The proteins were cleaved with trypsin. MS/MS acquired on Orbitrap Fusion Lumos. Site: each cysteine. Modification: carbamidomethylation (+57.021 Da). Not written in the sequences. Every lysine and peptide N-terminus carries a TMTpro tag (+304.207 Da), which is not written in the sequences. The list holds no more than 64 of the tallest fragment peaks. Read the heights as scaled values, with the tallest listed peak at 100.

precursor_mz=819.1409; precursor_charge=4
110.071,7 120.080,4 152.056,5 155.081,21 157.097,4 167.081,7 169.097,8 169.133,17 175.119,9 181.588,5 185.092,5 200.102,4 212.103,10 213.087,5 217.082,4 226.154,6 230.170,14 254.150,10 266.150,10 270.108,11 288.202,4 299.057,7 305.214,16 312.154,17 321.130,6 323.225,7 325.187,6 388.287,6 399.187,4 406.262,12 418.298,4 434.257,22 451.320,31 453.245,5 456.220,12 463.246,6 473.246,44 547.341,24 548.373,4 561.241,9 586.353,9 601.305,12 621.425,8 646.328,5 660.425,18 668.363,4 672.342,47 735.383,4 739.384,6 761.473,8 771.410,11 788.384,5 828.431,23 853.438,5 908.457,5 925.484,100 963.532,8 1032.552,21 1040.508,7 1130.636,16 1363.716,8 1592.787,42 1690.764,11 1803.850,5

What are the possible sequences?
ELLTSDS[+79.9663]PPHNDIM[+15.9949]SPVDPGVAQPNSR 0.95

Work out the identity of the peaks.
y9 925.48, y6 672.34, y4 473.25, b12-H3PO4 1592.79, b2 547.34, y8 828.43, b1 434.26, internal PG 155.08, b7-H3PO4 1032.55, b3 660.43, internal PVD 312.15, intact tag 305.21, a1 406.26, y4-NH3 456.22, y5 601.31, b12 1690.76, internal DPG 270.11, y7 771.41, internal PN 212.10, internal PGV 254.15, y1 175.12, internal PPHND 561.24, b6 963.53, b4 761.47, b10-H3PO4 1363.72, H immonium 110.07, internal SP-H2O 167.08, y10 1040.51, b11-H3PO4 2+ 739.38, internal PGVA 325.19, y9 2+ 463.25, internal PGVAQ 453.25, b13 1803.85, y9-NH3 908.46, b13-H3PO4 2+ 853.44, internal DP 213.09, internal SP 185.09, internal SPVD 399.19, internal GV 157.10, internal AQ 200.10

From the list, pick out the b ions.
b1, b2, b3, b4, b6, b12 and b13.

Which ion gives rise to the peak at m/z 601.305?
That peak, m/z 601.305, is y5: the last 5 residues (QPNSR), charge 1+.